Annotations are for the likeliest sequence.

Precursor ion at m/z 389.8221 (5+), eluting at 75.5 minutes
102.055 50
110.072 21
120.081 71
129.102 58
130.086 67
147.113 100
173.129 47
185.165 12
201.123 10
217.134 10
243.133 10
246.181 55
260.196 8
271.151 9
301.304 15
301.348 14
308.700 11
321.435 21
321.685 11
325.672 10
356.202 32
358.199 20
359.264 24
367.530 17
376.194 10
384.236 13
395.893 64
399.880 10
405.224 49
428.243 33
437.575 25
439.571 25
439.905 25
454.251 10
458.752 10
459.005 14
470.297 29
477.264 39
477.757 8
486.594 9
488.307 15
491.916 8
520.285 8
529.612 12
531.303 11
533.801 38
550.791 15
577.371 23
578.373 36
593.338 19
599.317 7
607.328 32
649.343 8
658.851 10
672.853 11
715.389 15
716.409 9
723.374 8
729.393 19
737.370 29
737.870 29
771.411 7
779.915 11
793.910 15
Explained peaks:
147.113	y(1)
246.181	y(2)
359.264	y(3)
488.307	y(4)
384.236	b(3)
533.801	b(8)++
356.202	b(8)+++
607.328	b(9)++
405.224	b(9)+++
437.575	b(10)+++
729.393	b(11)++
486.594	b(11)+++
793.910	b(12)++
529.612	b(12)+++
129.102	y(1)-H2O
130.086	y(1)-NH3
470.297	y(4)-H2O
243.133	internal EL
271.151	internal NR
531.303	internal NRIF
102.055	immonium E
110.072	immonium H
120.081	immonium F
Hits:
- INRIFHERFPFELVK: 50%
- INRIFHERFPFEIVK: 50%
The sequence fits with Ile and with Leu.

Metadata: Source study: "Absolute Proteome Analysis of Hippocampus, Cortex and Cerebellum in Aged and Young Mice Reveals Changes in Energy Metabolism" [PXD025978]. The specimen is from Mus musculus. Sample details: strain: C57BL/10J; extract: SDS lysate, MED FASP LysC and trypsin digest. Proteolysis was carried out with trypsin. Fragment spectra were generated by HCD and measured on Q Exactive HF.